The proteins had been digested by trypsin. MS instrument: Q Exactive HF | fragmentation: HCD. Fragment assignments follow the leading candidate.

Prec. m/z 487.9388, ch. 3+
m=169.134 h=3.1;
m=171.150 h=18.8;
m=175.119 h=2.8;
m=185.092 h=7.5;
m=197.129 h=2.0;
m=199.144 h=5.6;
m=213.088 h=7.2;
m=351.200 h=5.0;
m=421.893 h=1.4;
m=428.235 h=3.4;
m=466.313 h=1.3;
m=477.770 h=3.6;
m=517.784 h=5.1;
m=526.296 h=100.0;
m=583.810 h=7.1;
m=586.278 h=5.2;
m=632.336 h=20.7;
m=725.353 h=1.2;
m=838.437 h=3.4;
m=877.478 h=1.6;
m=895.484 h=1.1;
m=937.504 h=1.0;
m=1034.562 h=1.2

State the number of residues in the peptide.
13 residues long.

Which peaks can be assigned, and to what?
526.296: y9 2+
632.336: y11 2+
171.150: a2
185.092: internal PD-CO
213.088: internal PD
583.810: y10 2+
199.144: b2
586.278: y5
517.784: y9-NH3 2+
477.770: y8 2+
428.235: y7 2+
838.437: y7-NH3
169.134: internal VP-CO
175.119: y1
197.129: internal VP
421.893: y11 3+
466.313: internal PVLR
1034.562: y9-NH3
725.353: y6-NH3
937.504: y8-NH3

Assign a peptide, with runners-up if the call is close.
1. VVPDPVLRPC[+57.0215]PGR (near certain, 99%)